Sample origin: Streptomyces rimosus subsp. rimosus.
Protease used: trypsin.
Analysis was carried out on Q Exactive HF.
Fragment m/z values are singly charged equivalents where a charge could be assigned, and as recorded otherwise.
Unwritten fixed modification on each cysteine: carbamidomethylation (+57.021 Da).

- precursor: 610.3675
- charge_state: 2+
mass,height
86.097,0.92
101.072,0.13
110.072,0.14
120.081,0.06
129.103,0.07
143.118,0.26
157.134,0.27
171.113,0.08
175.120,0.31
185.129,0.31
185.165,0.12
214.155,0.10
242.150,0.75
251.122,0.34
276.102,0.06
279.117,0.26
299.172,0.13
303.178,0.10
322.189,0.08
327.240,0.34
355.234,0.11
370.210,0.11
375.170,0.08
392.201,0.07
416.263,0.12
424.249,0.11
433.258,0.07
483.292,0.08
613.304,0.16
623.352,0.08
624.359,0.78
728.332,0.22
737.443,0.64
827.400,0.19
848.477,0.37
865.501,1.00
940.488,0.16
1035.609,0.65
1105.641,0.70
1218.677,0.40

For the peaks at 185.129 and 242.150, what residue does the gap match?
Observed 57.021, residue mass 57.021, matched to glycine (G).

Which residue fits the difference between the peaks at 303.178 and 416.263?
Here the gap is 113.085, a match for leucine or isoleucine (L/I) with its residue mass of 113.084.

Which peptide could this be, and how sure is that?
IAGIQIAHLQR
Chance of being right: 0.99

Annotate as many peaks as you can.
| m/z | ion |
|---|---|
| 865.50 | y_7 |
| 86.10 | immonium L/I |
| 624.36 | y_5 |
| 242.15 | b_3 |
| 1035.61 | y_9 |
| 737.44 | y_6 |
| 848.48 | y_7-NH3 |
| 327.24 | a_4 |
| 175.12 | y_1 |
| 185.13 | b_2 |
| 157.13 | a_2 |
| 143.12 | internal GI-CO |
| 110.07 | immonium H |
| 101.07 | immonium Q |
| 299.17 | internal GIQ |
| 416.26 | y_3 |
| 370.21 | internal AGIQ |
| 355.23 | b_4 |
| 214.16 | a_3 |
| 303.18 | y_2 |
| 483.29 | b_5 |
| 171.11 | internal GI |
| 322.19 | internal IAH |
| 433.26 | y_7 2+ |

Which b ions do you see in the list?
b2, b3, b4 and b5.

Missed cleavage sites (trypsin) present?
Zero.

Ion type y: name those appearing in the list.
y1, y2, y3, y5, y6, y7 and y9.

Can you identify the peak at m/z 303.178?
m/z 303.178 corresponds to y_2, i.e. the last 2 residues (QR), charge 1+.